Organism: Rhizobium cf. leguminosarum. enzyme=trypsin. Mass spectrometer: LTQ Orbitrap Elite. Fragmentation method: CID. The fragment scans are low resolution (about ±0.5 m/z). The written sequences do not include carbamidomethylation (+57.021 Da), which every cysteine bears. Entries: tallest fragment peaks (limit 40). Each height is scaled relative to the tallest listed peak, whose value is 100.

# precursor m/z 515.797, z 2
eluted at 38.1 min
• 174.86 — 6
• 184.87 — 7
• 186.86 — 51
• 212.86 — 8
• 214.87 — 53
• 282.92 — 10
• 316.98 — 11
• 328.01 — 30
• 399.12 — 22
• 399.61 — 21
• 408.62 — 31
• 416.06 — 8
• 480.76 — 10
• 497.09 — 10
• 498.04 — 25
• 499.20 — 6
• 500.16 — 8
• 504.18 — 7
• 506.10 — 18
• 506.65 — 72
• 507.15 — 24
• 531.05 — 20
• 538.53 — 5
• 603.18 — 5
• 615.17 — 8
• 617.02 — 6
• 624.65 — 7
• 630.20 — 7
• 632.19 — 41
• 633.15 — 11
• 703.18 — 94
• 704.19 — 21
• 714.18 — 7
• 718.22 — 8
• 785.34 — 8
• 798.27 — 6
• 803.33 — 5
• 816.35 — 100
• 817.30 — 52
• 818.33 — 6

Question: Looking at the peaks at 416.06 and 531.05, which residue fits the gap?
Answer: The interval measures 114.99 and matches aspartate (D), residue mass 115.03.

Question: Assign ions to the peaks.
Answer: 174.86 -> y1 +R | 316.98 -> y3 +AA | 416.06 -> y4 +V | 531.05 -> y5 +D | 632.19 -> y6 +T | 703.18 -> y7 +A | 816.35 -> y8 +I | 408.62 -> y8^2 | 214.87 -> b2 +TL | 328.01 -> b3 +I | 399.12 -> b4 +A | 500.16 -> b5 +T | 714.18 -> b7 +DV | 785.34 -> b8 +A | 798.27 -> y8-H2O | 399.61 -> y8-H2O^2 | 186.86 -> a2 | 506.65 -> prec-H2O^2 | 633.15 -> y6+i | 704.19 -> y7+i | 817.30 -> y8+i

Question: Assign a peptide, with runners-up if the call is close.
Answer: TLIATDVAAR (confidence 99%)

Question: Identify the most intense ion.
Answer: The m/z 816.35 peak is y8, meaning the last 8 residues (IATDVAAR), charge 1+.

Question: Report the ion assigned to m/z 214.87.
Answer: At m/z 214.87 the ion is b2, which denotes the first 2 residues (TL), charge 1+.